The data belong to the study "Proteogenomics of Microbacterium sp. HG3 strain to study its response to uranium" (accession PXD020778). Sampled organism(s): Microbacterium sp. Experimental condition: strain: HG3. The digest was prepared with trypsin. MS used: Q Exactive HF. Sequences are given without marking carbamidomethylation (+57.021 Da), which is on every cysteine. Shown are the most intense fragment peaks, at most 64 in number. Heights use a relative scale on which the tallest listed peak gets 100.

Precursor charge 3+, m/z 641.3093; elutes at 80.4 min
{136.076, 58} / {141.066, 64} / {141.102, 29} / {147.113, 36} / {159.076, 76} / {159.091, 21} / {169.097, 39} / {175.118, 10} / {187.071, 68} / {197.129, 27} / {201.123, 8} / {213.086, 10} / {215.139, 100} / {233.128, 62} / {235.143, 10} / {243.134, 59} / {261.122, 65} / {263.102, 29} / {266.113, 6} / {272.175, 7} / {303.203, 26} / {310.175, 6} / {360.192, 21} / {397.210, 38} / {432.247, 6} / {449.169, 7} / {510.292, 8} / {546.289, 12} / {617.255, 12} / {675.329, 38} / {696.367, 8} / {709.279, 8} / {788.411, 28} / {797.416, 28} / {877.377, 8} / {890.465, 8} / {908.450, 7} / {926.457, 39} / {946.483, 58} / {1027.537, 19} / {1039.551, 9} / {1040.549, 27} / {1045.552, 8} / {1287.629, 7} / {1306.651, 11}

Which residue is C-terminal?
Lysine, K.

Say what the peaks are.
147.113  y1 +K
303.203  y3 +GV
432.247  y4 +E
546.289  y5 +N
675.329  y6 +E
788.411  y7 +L
946.483  y9 +GT
1045.552  y10 +V
187.071  b2 +GE
449.169  b4 +FD
617.255  b6 +PA
877.377  b8 +PY
1027.537  y10-H2O
159.076  a2
360.192  internal PYV
136.076  immonium Y

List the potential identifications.
#1 GEFDPAPYVGTLENEGVK: 99%
Probably mixed in: ELIETWISYK [z=2] - b2 243.134, y2 310.175, y3 397.210, y4 510.292, y5 696.367, y6 797.416, y7 926.457, y8 1039.551